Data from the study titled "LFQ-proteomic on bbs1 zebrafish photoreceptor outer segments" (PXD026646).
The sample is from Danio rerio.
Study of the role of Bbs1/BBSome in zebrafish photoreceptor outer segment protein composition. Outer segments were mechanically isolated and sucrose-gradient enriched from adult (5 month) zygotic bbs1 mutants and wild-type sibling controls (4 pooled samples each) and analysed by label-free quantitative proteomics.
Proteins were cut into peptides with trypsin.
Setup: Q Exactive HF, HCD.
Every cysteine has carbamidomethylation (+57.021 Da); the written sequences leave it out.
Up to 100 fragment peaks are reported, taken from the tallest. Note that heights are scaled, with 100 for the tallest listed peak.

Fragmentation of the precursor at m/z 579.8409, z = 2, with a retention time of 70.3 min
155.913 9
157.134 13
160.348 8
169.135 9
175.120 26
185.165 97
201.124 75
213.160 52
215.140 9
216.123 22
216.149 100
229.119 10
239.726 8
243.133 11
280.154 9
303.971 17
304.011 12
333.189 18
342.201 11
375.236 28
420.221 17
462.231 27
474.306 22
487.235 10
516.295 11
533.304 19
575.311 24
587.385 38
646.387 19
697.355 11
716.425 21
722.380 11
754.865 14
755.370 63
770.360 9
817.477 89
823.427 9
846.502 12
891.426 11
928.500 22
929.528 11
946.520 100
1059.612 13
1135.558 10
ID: VLETELVSLR
Certainty: confident, 99%
Formula: C51H91N13O17
Theoretical neutral mass: 1157.6656 Da
Cleavages seen: 8 of 9
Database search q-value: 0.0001
Protein match: Internexin neuronal intermediate filament protein, alpha a (inaa, A2ATX5)
Protein positions: 121-130
Species: Danio rerio
Precursor neutral mass: 1157.667 Da
Fragment ions: 175.120 -> y1; 375.236 -> y3; 474.306 -> y4; 587.385 -> y5; 716.425 -> y6; 817.477 -> y7; 946.520 -> y8; 1059.612 -> y9; 213.160 -> b2; 342.201 -> b3; 928.500 -> y8-H2O; 185.165 -> a2; 201.124 -> internal SL; 215.140 -> internal LE-CO; 243.133 -> internal LE